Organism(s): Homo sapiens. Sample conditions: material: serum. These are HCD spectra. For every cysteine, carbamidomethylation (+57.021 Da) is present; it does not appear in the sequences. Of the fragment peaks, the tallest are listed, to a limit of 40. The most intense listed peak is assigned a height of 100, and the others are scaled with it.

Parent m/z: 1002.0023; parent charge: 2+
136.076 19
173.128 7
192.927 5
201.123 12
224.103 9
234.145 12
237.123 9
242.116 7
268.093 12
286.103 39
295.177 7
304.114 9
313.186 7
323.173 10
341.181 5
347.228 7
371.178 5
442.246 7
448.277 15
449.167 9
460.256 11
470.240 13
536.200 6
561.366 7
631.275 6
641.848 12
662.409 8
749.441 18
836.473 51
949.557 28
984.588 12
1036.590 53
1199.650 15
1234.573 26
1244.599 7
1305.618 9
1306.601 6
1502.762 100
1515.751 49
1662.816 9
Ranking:
  (ac)-QDSKDSTYSLSSTLTLSK, 90%
Modifications: acetylation on the N-terminus
Elemental formula: C84H139N21O35
Calculated monoisotopic mass: 2001.9742 Da
Mass error: +7.9 ppm
Intensity explained: 65%
Backbone bonds with an ion: 12 of 17
Neutral mass: 2001.990 Da
Fragment matches:
234.145	y2
347.228	y3
448.277	y4
561.366	y5
662.409	y6
749.441	y7
836.473	y8
949.557	y9
1036.590	y10
1199.650	y11
1502.762	y14
286.103	b2
641.848	y12-H2O++
268.093	b2-H2O
173.128	internal SL-CO
201.123	internal SL
304.114	internal DST
136.076	imm(Y)